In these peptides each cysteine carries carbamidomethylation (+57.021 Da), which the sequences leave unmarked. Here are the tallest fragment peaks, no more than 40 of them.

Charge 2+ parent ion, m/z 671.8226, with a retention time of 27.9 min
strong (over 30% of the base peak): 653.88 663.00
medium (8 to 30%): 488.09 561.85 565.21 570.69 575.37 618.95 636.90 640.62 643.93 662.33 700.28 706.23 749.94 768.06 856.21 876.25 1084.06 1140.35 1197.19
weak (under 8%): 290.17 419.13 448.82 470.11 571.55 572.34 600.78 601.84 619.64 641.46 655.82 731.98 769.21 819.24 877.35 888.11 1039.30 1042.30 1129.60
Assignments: y(2) 290.17 | y(3) 419.13 | y(10)-H2O²⁺ 561.85 | y(10)²⁺ 570.69 | y(5) 575.37 | b(6)-H2O 618.95 | precursor-H2O²⁺ 663.00 | y(6) 706.23 | b(7) 768.06 | b(7) M+1 769.21 | y(7) 819.24 | y(8) 876.25 | y(8) M+1 877.35 | y(9) 1039.30 | y(10) 1140.35
Proposed peptides:
1) TTTYGIMGVEDR (confidence 0.99)
Chemical formula: C56H91N15O21S | Monoisotopic mass: 1341.6235 Da | Error: +5.3 ppm | Bonds covered: 8 of 11 | Protein: Large ribosomal subunit assembly factor BipA (bipA, A0A2T5IRC9) | Location: 500-511 | Observed mass: 1341.631 Da

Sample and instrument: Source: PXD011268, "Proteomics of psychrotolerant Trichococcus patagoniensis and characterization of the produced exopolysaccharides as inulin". Source organism: Trichococcus patagoniensis. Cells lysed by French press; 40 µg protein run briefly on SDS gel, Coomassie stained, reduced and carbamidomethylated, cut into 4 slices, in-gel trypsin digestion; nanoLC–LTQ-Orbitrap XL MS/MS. Sample details: strain: DSM 18806T; material: cells; treatment: growth at 0 °C; extract: French press lysate, in-gel tryptic digest; fraction: gel slice b. Digestion enzyme: trypsin. Precursors were fragmented using CID. Low-resolution MS/MS; allow 0.5 m/z on fragment masses.